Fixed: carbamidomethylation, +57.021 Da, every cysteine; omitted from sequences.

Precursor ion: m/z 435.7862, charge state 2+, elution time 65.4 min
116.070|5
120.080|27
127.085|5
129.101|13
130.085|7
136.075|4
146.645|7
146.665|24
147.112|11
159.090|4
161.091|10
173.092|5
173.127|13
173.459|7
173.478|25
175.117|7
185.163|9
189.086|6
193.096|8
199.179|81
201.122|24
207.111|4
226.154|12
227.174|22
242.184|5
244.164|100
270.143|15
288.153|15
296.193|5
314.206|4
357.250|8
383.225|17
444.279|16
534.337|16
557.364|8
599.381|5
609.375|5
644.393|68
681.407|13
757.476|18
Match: LLSISLPK, confident
Modified residues: none
Theoretical neutral mass: 869.5586 Da
Mass error: -0.9 ppm
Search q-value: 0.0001
Order taken from the database: none
Marked peaks:
116.070|5 [?]
120.080|27 [?]
127.085|5 [?]
129.101|13 [y1-H2O]
130.085|7 [y1-NH3]
136.075|4 [?]
146.645|7 [?]
146.665|24 [?]
147.112|11 [y1]
159.090|4 [?]
161.091|10 [?]
173.092|5 [?]
173.127|13 [int. LS-CO]
173.459|7 [?]
173.478|25 [?]
175.117|7 [?]
185.163|9 [?]
189.086|6 [?]
193.096|8 [?]
199.179|81 [a2]
201.122|24 [int. LS]
207.111|4 [?]
226.154|12 [y2-H2O]
227.174|22 [b2]
242.184|5 [?]
244.164|100 [y2]
270.143|15 [int. SIS-H2O]
288.153|15 [int. SIS]
296.193|5 [b3-H2O]
314.206|4 [b3]
357.250|8 [y3]
383.225|17 [?]
444.279|16 [y4]
534.337|16 [?]
557.364|8 [y5]
599.381|5 [?]
609.375|5 [?]
644.393|68 [y6]
681.407|13 [?]
757.476|18 [y7]

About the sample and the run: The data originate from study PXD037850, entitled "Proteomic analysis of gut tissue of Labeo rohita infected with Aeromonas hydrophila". The analysed material came from Labeo rohita. Proteomic comparison of intestine tissue of Labeo rohita (rohu) infected with Aeromonas hydrophila versus PBS-injected controls, sampled 48 hours after challenge. Label-free discovery proteomics on four pooled samples per group, with targeted SRM validation. Sample conditions: material: intestine tissue; treatment: vehicle (PBS injection); time: 48 hours post infection. Protein cleavage by trypsin. Tandem mass spectra were obtained on Orbitrap Fusion by means of HCD fragmentation.